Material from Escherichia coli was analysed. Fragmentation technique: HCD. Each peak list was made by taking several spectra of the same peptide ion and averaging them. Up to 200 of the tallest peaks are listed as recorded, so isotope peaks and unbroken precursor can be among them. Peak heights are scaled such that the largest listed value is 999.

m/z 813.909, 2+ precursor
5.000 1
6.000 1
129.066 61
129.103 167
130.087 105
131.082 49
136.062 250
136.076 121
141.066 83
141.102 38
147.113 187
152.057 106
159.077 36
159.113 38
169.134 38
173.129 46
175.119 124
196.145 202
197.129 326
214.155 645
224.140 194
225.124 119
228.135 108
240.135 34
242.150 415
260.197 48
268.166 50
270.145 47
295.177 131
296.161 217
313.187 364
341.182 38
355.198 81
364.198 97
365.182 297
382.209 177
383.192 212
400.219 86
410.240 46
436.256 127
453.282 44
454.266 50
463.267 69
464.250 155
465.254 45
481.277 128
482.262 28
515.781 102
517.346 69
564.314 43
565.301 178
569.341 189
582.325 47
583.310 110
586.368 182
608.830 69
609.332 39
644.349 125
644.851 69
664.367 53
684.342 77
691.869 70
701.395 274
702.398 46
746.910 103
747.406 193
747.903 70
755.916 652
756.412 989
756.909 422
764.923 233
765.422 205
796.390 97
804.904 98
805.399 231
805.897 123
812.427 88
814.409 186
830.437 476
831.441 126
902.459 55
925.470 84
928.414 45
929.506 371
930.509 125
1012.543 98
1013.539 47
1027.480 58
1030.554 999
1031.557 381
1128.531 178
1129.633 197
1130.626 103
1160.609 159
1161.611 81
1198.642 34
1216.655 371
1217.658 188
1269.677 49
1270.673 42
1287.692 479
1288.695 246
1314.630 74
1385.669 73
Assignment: QLASVTVEDS(ph)RTLK, 0.95
Bonds covered: 10 of 13 | Order not shown by the fragments: Q1-L2, E8-D9, R11-T12
Assignments: 147.113 = y1, 260.197 = y2, 517.346 = y4, 684.342 = y5, 928.414 = y7, 1027.480 = y8, 1128.531 = y9, 1314.630 = y11, 1385.669 = y12, 242.150 = b2, 313.187 = b3, 400.219 = b4, 129.103 = y1-H2O, 130.087 = y1-NH3, 586.368 = y5-H3PO4, 701.395 = y6-H3PO4, 830.437 = y7-H3PO4, 929.506 = y8-H3PO4, 1030.554 = y9-H3PO4, 515.781 = y9-H3PO4++, 1216.655 = y11-H3PO4, 608.830 = y11-H3PO4++, 1287.692 = y12-H3PO4, 644.349 = y12-H3PO4++, 224.140 = b2-H2O, 225.124 = b2-NH3, 295.177 = b3-H2O, 296.161 = b3-NH3, 382.209 = b4-H2O, 383.192 = b4-NH3, 481.277 = b5-H2O, 482.262 = b5-NH3, 582.325 = b6-H2O, 583.310 = b6-NH3, 925.470 = b9-H2O, 691.869 = b13-H3PO4++, 214.155 = a2, 764.923 = precursor-H3PO4++, 804.904 = precursor-H2O++, 805.399 = precursor-NH3++, 131.082 = int. AS-CO, 141.066 = int. AS-H2O, 159.077 = int. AS, 609.332 = y11-H3PO4++ iso1, 644.851 = y12-H3PO4++ iso1, 702.398 = y6-H3PO4 iso1, 765.422 = precursor-H3PO4++ iso1, 805.897 = precursor-NH3++ iso1, 831.441 = y7-H3PO4 iso1, 930.509 = y8-H3PO4 iso1, 1031.557 = y9-H3PO4 iso1, 1217.658 = y11-H3PO4 iso1, 1288.695 = y12-H3PO4 iso1